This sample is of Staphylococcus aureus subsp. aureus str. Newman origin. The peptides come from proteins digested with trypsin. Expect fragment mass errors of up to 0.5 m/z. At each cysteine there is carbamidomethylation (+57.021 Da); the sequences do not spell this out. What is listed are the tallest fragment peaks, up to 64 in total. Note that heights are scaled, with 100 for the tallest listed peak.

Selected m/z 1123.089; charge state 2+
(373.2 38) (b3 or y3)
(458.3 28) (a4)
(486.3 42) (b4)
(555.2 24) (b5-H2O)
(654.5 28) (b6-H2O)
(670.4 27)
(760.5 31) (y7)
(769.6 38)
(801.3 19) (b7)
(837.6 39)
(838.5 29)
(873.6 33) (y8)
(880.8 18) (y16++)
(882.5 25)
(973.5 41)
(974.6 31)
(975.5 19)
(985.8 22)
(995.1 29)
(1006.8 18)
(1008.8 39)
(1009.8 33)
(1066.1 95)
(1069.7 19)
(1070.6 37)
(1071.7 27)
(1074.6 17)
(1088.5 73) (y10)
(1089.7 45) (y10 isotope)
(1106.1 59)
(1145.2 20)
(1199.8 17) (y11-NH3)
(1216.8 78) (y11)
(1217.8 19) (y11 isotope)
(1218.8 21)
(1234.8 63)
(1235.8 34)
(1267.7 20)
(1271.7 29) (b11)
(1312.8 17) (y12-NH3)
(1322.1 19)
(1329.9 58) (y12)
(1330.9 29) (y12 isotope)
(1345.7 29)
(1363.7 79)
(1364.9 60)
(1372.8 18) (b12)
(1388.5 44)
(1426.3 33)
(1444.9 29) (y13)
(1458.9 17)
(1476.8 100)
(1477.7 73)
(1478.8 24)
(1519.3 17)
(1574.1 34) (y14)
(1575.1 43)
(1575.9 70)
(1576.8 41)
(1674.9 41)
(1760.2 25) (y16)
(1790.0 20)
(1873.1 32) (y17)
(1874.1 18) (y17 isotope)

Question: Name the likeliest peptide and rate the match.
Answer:
1) [-17.0265]-QFNISVEDIKNTLGNTDIIK	99%

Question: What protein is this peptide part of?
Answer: Trigger factor (tig, A6QHK9), residues 389 to 408.

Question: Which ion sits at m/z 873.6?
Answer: You are looking at y8 at m/z 873.6, which corresponds to the last 8 residues (LGNTDIIK), charge 1+.

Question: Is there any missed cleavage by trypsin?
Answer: n = 1; after K10.